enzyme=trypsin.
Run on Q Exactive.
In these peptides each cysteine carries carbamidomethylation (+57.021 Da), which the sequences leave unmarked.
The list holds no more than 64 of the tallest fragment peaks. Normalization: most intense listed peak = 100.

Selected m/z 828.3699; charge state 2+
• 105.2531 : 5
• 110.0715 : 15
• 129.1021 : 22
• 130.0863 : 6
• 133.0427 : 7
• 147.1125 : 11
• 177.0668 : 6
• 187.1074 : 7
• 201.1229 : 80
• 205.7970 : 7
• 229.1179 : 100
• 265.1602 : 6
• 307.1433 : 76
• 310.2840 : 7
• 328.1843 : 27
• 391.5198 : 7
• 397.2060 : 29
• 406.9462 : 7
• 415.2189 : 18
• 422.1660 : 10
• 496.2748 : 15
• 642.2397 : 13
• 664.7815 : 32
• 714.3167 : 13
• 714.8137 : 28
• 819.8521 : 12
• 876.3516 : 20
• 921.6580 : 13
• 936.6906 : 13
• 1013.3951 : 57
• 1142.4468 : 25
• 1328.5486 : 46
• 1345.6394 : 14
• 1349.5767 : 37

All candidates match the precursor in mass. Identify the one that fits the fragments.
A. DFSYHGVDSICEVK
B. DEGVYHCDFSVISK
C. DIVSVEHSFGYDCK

Answer: C (DIVSVEHSFGYDCK). Totals of matched b and y ions: 1 for A, 1 for B and 13 for C.

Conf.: 0.99
Peak annotations: 147.1125 = y1 | 307.1433 = y2 | 422.1660 = y3 | 876.3516 = y7 | 1013.3951 = y8 | 1142.4468 = y9 | 1328.5486 = y11 | 664.7815 = y11^2 | 714.3167 = y12^2 | 229.1179 = b2 | 328.1843 = b3 | 415.2189 = b4 | 1349.5767 = b12 | 129.1021 = y1-H2O | 130.0863 = y1-NH3 | 397.2060 = b4-H2O | 496.2748 = b5-H2O | 201.1229 = a2 | 819.8521 = p-NH3^2 | 187.1074 = int VS | 110.0715 = immonium H | 133.0427 = immonium C(cam)